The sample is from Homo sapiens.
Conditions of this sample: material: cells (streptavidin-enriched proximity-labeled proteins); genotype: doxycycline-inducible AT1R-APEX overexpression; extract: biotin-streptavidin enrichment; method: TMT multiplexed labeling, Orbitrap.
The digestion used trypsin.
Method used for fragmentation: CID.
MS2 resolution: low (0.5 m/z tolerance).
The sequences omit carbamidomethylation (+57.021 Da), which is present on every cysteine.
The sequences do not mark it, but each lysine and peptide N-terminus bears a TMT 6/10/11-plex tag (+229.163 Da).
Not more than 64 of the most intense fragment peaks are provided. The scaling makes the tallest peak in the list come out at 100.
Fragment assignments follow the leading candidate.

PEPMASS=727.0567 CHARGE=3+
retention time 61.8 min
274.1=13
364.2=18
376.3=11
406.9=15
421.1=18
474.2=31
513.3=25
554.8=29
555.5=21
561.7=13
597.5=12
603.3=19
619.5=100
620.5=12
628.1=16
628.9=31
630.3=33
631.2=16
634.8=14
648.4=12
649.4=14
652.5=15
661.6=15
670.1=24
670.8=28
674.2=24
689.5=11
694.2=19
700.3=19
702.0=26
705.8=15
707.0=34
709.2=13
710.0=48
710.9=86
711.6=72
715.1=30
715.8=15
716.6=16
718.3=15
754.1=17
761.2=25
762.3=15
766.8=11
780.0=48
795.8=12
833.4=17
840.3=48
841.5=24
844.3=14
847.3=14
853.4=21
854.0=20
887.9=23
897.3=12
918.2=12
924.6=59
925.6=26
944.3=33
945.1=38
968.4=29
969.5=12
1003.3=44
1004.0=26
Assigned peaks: 619.5 [b10-18(2+)]; 924.6 [y8]; 710.0 [b11(2+)]; 840.3 [b6]; 780.0 [b13-18(2+)]; 1003.3 [b17(2+)]; 630.3 [b4]; 474.2 [y4]; 968.4 [b7]; 925.6 [y8 13C]; 761.2 [y7]; 674.2 [y6]; 853.4 [b14(2+)]; 603.3 [y5]; 631.2 [b4 13C]; 762.3 [y7 13C]; 274.1 [y2]; 969.5 [b7 13C]
Candidates, best first: {"ALTDPIQGTEYSAESLVR": "very strong"}
Mods: only the fixed ones | Intensity explained: 38% | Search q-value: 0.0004 | From protein: Mucosa-associated lymphoid tissue lymphoma translocation protein 1 (MALT1, Q9UDY8) | Location: 559-576 | Protein's organism: Homo sapiens | Order taken from the database: A1-D4, P5-I6, G8-E10, S15-L16